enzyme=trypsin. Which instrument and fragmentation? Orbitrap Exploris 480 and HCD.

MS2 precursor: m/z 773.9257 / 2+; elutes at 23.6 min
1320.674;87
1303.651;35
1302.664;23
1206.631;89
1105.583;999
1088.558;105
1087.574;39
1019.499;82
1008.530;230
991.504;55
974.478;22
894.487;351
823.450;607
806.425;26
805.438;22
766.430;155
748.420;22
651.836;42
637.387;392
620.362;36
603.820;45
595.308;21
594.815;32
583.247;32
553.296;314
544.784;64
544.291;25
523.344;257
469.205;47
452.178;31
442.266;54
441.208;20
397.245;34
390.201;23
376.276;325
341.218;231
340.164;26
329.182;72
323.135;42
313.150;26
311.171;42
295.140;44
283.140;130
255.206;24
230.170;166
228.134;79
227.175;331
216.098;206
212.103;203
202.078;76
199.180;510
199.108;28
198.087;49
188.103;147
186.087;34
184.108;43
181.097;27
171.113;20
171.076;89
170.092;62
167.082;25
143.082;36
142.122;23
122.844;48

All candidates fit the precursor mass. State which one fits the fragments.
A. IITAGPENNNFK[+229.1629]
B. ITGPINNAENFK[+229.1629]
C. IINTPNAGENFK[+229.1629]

C, namely IINTPNAGENFK[+229.1629].

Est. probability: 99%
Ions assigned: 376.28 (y1) | 523.34 (y2) | 637.39 (y3) | 766.43 (y4) | 823.45 (y5) | 894.49 (y6) | 1008.53 (y7) | 1105.58 (y8) | 553.30 (y8++) | 1206.63 (y9) | 603.82 (y9++) | 1320.67 (y10) | 227.18 (b2) | 341.22 (b3) | 442.27 (b4) | 620.36 (y3-NH3) | 748.42 (y4-H2O) | 805.44 (y5-H2O) | 806.43 (y5-NH3) | 991.50 (y7-NH3) | 1087.57 (y8-H2O) | 1088.56 (y8-NH3) | 544.29 (y8-H2O++) | 544.78 (y8-NH3++) | 594.82 (y9-H2O++) | 595.31 (y9-NH3++) | 1302.66 (y10-H2O) | 1303.65 (y10-NH3) | 651.84 (y10-H2O++) | 199.18 (a2) | 171.11 (internal TP-CO) | 181.10 (internal TP-H2O) | 184.11 (internal PN-CO) | 186.09 (internal NA) | 188.10 (internal NT-CO) | 198.09 (internal NT-H2O) | 199.11 (internal TP) | 212.10 (internal PN) | 216.10 (internal NT) | 228.13 (internal IN) | 283.14 (internal PNA) | 295.14 (internal NTP-H2O) | 311.17 (internal INT-H2O) | 313.15 (internal NTP) | 329.18 (internal INT) | 340.16 (internal PNAG) | 469.21 (internal PNAGE) | 583.25 (internal PNAGEN) | 230.17 (tag ion)